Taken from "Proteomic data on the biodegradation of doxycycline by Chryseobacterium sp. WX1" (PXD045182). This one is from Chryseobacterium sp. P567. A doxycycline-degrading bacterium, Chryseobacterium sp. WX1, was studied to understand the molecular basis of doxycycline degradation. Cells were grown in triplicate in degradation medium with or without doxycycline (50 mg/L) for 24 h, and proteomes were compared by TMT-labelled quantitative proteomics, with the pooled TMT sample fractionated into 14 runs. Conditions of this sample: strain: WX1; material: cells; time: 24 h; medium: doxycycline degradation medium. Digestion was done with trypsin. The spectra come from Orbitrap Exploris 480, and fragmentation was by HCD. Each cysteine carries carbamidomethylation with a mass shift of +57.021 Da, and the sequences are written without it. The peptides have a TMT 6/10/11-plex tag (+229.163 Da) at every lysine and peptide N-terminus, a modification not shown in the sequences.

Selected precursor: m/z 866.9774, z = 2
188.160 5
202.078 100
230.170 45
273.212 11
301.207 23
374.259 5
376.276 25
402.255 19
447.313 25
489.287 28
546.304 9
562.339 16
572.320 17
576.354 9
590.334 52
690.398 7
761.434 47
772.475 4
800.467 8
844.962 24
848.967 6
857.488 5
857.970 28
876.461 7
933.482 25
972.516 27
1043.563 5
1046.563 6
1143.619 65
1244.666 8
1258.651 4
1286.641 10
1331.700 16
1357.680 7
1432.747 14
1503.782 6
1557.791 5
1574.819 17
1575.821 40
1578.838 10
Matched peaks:
230.17	tag ion
273.21	a1
301.21	b1
374.26	a2
376.28	y1
402.26	b2
447.31	y2
489.29	b3
562.34	a4
576.35	y3
590.33	b4
690.40	y4
761.43	y5
772.48	a6
800.47	b6
857.49	b7
857.97	parent-H2O^2
876.46	y6
933.48	y7
972.52	b8
1043.56	b9
1046.56	y8
1143.62	y9
1244.67	y10
1258.65	a11
1286.64	b11
1331.70	y11
1357.68	b12
1432.75	y12
Proposed peptide: ATSTPIGDANEAK (99%)
Chemical formula: C68[13C]8H127N17[15N]2O26; Theoretical neutral mass: 1731.9409 Da; Bonds covered: 12 of 12; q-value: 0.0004; Measured neutral mass: 1731.940 Da; Peptide ends: one end was not made by the enzyme